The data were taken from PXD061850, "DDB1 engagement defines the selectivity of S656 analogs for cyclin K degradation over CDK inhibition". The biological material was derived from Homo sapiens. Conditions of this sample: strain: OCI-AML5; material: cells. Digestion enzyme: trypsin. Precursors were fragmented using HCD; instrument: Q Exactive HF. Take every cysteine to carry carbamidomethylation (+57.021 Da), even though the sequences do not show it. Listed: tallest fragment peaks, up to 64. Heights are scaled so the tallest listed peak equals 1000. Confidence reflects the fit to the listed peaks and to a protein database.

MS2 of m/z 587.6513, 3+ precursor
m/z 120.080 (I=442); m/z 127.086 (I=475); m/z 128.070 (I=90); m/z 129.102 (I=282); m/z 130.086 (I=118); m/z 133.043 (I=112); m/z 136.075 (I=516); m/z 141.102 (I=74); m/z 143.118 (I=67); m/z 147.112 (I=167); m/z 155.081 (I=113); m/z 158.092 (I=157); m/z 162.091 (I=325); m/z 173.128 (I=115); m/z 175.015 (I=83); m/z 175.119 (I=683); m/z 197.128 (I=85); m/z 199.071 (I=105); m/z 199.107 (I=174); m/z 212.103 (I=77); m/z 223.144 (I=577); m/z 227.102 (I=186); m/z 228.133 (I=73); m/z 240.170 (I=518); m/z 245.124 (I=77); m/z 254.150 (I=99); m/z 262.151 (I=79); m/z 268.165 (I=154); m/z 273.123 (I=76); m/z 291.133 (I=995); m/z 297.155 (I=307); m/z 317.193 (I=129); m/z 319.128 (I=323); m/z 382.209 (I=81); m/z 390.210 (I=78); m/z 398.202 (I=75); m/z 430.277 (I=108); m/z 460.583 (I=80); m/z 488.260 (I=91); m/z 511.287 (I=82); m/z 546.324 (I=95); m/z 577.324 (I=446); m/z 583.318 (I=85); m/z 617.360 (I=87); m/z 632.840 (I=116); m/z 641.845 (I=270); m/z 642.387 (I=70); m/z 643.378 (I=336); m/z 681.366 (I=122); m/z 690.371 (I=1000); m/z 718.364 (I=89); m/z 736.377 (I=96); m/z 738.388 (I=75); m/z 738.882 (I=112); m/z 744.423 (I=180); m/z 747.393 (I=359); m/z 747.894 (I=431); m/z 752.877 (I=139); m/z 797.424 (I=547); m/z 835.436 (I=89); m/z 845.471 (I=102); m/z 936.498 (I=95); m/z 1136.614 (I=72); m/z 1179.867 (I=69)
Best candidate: (+26.02)-QLNPESIRPGGPGGLSR
Estimated confidence: fairly high, 90%
Lower-ranked matches: nothing close
Backbone bonds with an ion: 8 of 16 | Observed mass: 1759.932 Da | Residues the ladder does not order: S6-R8, P9-L15
Assigned peaks:
a1	127.086
b1	155.081
y1-NH3	158.092
y1	175.119
PE-CO internal	199.107
NP internal	212.103
PE internal	227.102
LN internal	228.133
a2	240.170
y2-NH3	245.124
y2	262.151
b2	268.165
b3	382.209
y9-H2O 2+	390.210
y14 3+	460.583
y12 2+	577.324
PESIR internal	583.318
y13-H2O 2+	632.840
y13 2+	641.845
y14-H2O 2+	681.366
y14 2+	690.371
y15-H2O 2+	738.388
y15-NH3 2+	738.882
y15 2+	747.393
y15 2+ isotope	747.894
y9	797.424
y10-NH3	936.498
y12-NH3	1136.614